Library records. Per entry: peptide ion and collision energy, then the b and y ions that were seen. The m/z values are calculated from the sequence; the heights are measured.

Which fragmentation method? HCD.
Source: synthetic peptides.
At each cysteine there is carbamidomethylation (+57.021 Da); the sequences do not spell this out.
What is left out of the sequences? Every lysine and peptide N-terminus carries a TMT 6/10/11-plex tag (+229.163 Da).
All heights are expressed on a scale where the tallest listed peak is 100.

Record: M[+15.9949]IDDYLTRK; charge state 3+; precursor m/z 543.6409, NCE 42
266.692 6 y2^2
317.216 6 y3^2
373.758 3 y4^2
376.276 54 y1
377.206 3 b1
455.290 100 y5^2
490.290 4 b2
512.803 35 y6^2
570.317 6 y7^2
605.317 8 b3
626.859 15 y8^2
633.424 2 y3
720.344 9 b4
746.509 2 y4
883.407 2 b5
909.572 2 y5
1139.626 3 y7
1253.640 5 b8

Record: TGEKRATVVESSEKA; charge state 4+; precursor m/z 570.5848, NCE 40
344.219 22 b5^3
401.580 21 b7^3
434.603 20 b8^3
437.774 11 b4^2
447.313 100 y2
467.626 30 b9^3
510.640 88 b10^3
517.282 24 b3
539.651 30 b11^3
568.661 21 b12^3
576.355 51 y3
588.352 20 y12^3
611.675 29 b13^3
651.401 22 b8^2
663.387 59 y4
700.935 15 b9^2
703.396 31 y11^2
750.419 74 y5
765.456 44 b10^2
808.972 18 b11^2
852.488 17 b12^2
879.462 43 y6
917.010 25 b13^2
978.531 14 y7

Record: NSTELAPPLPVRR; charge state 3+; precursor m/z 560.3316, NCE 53
175.119 75 y1
264.174 10 y4^2
320.716 2 y5^2
331.220 2 y2
344.213 38 b1
369.243 7 y6^2
417.769 2 y7^2
430.288 8 y3
431.245 39 b2
527.341 11 y4
532.293 47 b3
640.425 2 y5
661.335 100 b4
737.478 4 y6
774.419 14 b5
834.531 1 y7
845.457 3 b6

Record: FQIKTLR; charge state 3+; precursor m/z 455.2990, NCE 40
175.119 100 y1
288.203 10 y2
373.758 5 y4^2
377.239 31 b1
389.251 11 y3
430.300 6 y5^2
488.323 51 b4^2
494.329 14 y6^2
505.297 67 b2
538.847 27 b5^2
618.381 22 b3
746.509 7 y4
859.593 3 y5
987.651 7 y6

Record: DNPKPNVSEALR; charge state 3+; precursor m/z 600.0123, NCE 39
175.119 69 y1
288.203 3 y2
345.197 57 b1
359.240 32 y3
457.279 100 b4^2
459.240 36 b2
488.283 3 y4
505.805 2 b5^2
556.293 4 b3
562.827 23 b6^2
575.315 11 y5
612.361 15 b7^2
621.872 5 y9^2
655.877 14 b8^2
670.398 39 y10^2
674.383 5 y6
720.398 39 b9^2
727.420 36 y11^2
755.917 27 b10^2
788.426 4 y7
812.459 15 b11^2
885.479 41 y8
913.551 1 b4

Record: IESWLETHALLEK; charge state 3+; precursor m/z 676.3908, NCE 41
343.254 22 b1
376.276 70 y1
470.295 4 y6^2
472.297 37 b2
505.318 75 y2
559.329 64 b3
613.324 16 b8^2
618.402 80 y3
648.843 13 b9^2
705.385 2 b10^2
731.486 78 y4
745.408 100 b4
802.524 68 y5
858.492 66 b5
939.582 8 y6
987.535 79 b6
1040.630 4 y7
1088.583 49 b7
1169.673 2 y8
1282.757 1 y9

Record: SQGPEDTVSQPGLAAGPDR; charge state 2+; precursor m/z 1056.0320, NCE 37
175.119 83 y1
317.202 72 b1
387.199 13 y3
444.220 25 y4
445.261 80 b2
502.282 53 b3
515.257 25 y5
586.294 23 y6
599.335 4 b4
699.378 7 y7
728.378 26 b5
756.400 6 y8
843.405 100 b6
853.453 98 y9
944.452 28 b7
981.511 13 y10
1043.521 30 b8
1068.543 32 y11
1130.553 15 b9
1167.612 14 y12
1258.611 27 b10
1268.659 66 y13
1383.686 11 y14
1412.686 3 b12
1609.782 9 y16
1666.803 10 y17
1667.844 9 b15